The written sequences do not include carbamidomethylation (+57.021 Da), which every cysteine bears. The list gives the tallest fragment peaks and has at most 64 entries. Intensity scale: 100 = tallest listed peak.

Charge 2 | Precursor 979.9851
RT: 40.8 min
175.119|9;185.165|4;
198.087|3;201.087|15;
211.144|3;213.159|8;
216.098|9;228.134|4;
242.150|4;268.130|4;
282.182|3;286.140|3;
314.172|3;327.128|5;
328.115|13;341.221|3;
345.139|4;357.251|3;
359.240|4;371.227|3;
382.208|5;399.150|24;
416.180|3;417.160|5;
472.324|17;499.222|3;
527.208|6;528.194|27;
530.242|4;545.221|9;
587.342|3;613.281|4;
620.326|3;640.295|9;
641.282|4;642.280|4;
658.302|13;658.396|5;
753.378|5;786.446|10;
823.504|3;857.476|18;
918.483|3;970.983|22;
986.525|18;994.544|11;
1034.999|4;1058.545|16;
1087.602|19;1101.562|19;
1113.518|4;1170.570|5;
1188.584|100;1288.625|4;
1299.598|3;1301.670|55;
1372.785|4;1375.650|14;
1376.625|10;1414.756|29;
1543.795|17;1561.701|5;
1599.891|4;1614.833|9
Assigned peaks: {"y1 +R": 175.119, "y3 +AL": 359.240, "y4 +L": 472.324, "y7 +QAD": 786.446, "y8 +A": 857.476, "y9 +E": 986.525, "y10 +D": 1101.562, "y11 +S": 1188.584, "y12 +I": 1301.670, "y13 +L": 1414.756, "y14 +E": 1543.795, "y15 +A": 1614.833, "b2 +QS": 216.098, "b3 +E": 345.139, "b4 +A": 416.180, "b5 +E": 545.221, "b6 +L": 658.302, "y11-18": 1170.570, "b2-18": 198.087, "b3-18": 327.128, "b3-17": 328.115, "b4-17": 399.150, "b5-18": 527.208, "b5-17": 528.194, "b6-18": 640.295, "b6-17": 641.282, "b7-18": 753.378, "prec-18^2": 970.983, "EA internal": 201.087, "AEL internal": 314.172, "SEAE internal": 417.160}
Top candidate: QSEAELISDEAQADLALR [confident, 99%]
Modified residues: none
Chemical formula: C81H135N23O33
Matched intensity: 73%
Bonds covered: 13 of 17
Organism: Homo sapiens
Neutral mass: 1957.956 Da

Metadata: Species of origin: Homo sapiens. Sample conditions: run type: fraction series; strain: Hep3B; material: cells; health: hepatocellular carcinoma; method: Q Exactive, data-dependent LC-MS/MS; fraction: fraction 19. The peptide ions were fragmented by HCD.